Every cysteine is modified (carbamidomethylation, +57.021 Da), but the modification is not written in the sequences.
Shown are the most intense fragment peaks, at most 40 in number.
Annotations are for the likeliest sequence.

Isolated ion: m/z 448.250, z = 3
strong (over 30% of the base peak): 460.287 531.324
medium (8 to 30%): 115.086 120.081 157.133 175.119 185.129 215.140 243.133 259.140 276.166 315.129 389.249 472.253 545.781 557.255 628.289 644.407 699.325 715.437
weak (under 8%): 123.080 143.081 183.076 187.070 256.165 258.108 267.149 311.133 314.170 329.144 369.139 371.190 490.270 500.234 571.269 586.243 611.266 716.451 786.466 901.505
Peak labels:
int. AA-CO 115.09
int. AA 143.08
int. AL-CO 157.13
y1 175.12
int. AL 185.13
int. DA 187.07
a2 215.14
b2 243.13
int. AAL 256.17
int. DAA 258.11
y2-NH3 259.14
y2 276.17
int. EAQ-H2O 311.13
b3 314.17
int. AQD 315.13
int. EAQ 329.14
int. DAAL 371.19
y3 389.25
y4 460.29
y5 531.32
b5 557.26
b6-NH3 611.27
b6 628.29
y6 644.41
b7 699.33
y7 715.44
y9 901.51
Match: LEAQDAALAALTR (confident)
Mods: none | Calculated monoisotopic mass: 1341.7252 Da | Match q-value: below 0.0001

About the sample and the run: The sample comes from Amycolatopsis mediterranei S699. Conditions of this sample: material: cells. The proteins underwent trypsin digestion. Data were collected on Q Exactive.